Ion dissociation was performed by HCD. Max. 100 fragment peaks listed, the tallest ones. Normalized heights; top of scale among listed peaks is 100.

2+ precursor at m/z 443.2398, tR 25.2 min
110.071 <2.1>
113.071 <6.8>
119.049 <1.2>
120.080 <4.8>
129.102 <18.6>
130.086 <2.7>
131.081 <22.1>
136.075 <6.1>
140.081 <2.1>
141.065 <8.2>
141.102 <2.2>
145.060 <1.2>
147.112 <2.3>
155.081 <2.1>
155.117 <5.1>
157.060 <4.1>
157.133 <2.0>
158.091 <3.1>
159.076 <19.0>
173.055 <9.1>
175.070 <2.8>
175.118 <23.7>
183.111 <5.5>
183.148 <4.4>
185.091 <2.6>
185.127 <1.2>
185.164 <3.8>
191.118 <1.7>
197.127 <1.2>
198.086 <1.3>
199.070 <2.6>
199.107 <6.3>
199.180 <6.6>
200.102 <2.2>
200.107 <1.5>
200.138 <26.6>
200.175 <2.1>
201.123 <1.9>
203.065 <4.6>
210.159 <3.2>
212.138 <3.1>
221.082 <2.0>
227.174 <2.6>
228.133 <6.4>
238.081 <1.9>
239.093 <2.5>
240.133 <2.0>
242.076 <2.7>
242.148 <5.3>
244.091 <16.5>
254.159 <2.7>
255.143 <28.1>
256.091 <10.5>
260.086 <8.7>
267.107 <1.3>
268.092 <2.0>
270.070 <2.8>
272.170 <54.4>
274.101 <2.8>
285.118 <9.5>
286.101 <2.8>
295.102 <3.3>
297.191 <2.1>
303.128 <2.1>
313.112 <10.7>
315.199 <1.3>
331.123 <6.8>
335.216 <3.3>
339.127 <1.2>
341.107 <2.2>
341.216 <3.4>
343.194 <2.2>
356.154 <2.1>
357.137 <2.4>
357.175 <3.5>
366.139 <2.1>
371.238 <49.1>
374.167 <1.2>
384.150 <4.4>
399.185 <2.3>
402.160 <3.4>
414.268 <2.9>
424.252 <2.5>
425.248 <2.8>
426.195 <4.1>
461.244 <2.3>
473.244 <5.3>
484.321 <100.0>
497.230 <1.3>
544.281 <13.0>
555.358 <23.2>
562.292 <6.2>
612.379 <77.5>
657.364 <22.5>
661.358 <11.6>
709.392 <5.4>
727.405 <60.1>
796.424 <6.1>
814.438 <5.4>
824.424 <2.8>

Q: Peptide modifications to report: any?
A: No, none.

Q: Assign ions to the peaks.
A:
- y1 +R, 175.118
- y2 +P, 272.170
- y3 +V, 371.238
- y4 +L, 484.321
- y5 +A, 555.358
- y6 +G, 612.379
- y7 +D, 727.405
- y8 +S, 814.438
- b2 +AS, 159.076
- b3 +D, 274.101
- b4 +G, 331.123
- b5 +A, 402.160
- y1-NH3, 158.091
- y2-H2O, 254.159
- y2-NH3, 255.143
- y7-H2O, 709.392
- y8-H2O, 796.424
- b2-H2O, 141.065
- b3-H2O, 256.091
- b4-H2O, 313.112
- b5-H2O, 384.150
- b6-H2O, 497.230
- a2, 131.081
- a4, 303.128
- a5, 374.167
- DG-CO internal, 145.060
- AL-CO internal, 157.133
- DG internal, 173.055
- SD-CO internal, 175.070
- AL internal, 185.127
- VP internal, 197.127
- SD internal, 203.065
- SDG-H2O internal, 242.076
- GAL internal, 242.148
- DGA internal, 244.091
- SDG internal, 260.086
- GALV internal, 341.216
- DGAL internal, 357.175

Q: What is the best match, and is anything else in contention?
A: ASDGALVPR
Posterior probability: 99%

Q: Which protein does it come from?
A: Left-right determination factor 1 (LEFTY1, O75610), residues 354 to 362 (not unique: other genes encoding it, 1).

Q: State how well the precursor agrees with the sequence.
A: Calc. m/z 443.2431, error -7.4 ppm.